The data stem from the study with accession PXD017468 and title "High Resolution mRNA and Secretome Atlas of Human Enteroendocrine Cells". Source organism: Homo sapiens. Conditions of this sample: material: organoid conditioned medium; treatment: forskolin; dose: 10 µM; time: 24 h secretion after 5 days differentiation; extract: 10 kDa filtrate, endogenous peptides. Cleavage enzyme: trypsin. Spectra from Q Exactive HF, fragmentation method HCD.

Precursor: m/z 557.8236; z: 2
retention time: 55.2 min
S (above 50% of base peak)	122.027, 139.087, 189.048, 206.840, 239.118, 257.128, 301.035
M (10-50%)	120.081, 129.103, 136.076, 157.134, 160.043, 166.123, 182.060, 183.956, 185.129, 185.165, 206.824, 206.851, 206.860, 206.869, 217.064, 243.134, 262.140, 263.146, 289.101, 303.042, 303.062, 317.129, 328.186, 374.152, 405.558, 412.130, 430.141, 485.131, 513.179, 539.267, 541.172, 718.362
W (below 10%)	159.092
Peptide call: LALVDVLEDK [25%]; LALVDVIEDK [25%]; something unlisted [50%]
I/L variants: identical fragment masses.
Fragment annotation, assuming the first: 129.103 (y1-H2O+); 157.134 (a2+); 185.129 (b2+); 262.140 (y2+); 374.152 (y3-NH3+); 718.362 (y6+)